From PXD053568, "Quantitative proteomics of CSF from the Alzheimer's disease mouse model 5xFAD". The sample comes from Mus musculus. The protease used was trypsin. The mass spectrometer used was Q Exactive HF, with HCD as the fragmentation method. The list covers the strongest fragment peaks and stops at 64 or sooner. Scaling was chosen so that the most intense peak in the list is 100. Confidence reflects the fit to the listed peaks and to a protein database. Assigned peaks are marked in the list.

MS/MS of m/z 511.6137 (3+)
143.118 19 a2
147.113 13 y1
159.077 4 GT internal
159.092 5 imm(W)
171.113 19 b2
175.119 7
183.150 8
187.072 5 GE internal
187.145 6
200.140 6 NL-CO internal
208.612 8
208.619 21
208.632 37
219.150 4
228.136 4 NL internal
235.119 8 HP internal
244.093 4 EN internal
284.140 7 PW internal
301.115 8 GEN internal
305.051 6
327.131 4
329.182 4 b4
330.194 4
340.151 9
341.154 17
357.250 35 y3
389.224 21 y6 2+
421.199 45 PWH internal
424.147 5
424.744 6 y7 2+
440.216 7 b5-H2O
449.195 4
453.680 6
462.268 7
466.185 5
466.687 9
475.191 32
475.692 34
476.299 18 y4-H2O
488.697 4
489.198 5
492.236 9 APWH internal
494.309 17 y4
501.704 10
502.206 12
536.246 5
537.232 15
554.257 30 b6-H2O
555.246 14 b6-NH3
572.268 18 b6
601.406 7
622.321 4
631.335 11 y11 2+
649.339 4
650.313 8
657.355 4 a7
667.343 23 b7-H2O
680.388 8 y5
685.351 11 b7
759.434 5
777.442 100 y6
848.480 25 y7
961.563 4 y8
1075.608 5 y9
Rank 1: LGTGENLAPWHPIK
Certainty: confident
Next best: none
Modified residues: none | Share of listed intensity explained: 62% | Bond coverage: 11 of 13 | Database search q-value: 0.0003 | Protein match: Neuronal pentraxin-2 (Nptx2, O70340) | Observed mass: 1531.819 Da | Order not fixed by the main ion series: L1-G2, P12-I13